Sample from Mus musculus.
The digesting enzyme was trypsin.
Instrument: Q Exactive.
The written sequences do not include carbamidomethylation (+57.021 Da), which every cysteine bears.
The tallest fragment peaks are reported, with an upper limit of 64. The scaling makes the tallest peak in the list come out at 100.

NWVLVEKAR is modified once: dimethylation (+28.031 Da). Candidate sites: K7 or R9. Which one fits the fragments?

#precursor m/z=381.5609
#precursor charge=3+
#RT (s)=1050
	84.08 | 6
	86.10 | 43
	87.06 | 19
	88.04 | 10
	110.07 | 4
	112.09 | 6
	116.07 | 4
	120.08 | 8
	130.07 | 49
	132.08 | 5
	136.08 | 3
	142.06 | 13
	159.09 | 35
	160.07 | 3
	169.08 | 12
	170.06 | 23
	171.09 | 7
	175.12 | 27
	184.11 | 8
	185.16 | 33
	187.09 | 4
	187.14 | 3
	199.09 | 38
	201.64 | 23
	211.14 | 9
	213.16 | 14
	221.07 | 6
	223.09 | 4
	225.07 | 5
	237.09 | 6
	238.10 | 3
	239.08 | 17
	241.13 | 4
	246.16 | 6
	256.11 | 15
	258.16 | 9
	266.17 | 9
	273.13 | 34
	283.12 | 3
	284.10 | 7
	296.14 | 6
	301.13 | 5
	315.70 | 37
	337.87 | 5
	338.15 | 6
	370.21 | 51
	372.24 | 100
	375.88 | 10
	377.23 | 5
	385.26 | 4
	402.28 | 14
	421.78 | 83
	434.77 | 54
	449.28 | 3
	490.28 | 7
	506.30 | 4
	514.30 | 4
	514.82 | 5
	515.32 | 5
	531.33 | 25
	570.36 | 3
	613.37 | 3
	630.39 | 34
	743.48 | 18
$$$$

ion(s): y1 at 175.12 and y2 at 246.16 | fits: K7 | does not fit: R9. K7 bears the modification, and the peptide is NWVLVEK[Dimethyl]AR.

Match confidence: 0.90
Annotated peaks: y6++ (372.24), y7++ (421.78), imm(L/I) (86.10), y5++ (315.70), imm(W) (159.09), y5 (630.39), a2 (273.13), VL-CO internal (185.16), y1 (175.12), y4 (531.33), y3++ (201.64), a1 (87.06), y6 (743.48), VL internal (213.16), y3 (402.28), p-NH3+++ (375.88), y4++ (266.17), b2-NH3 (284.10), y2 (246.16), imm(R-NH3) (112.09), y8++ 13C (515.32), b2 (301.13), y8++ (514.82), y4-NH3 (514.30), y3-NH3 (385.26), y8-NH3++ (506.30), b2-H2O (283.12), y5-NH3 (613.37)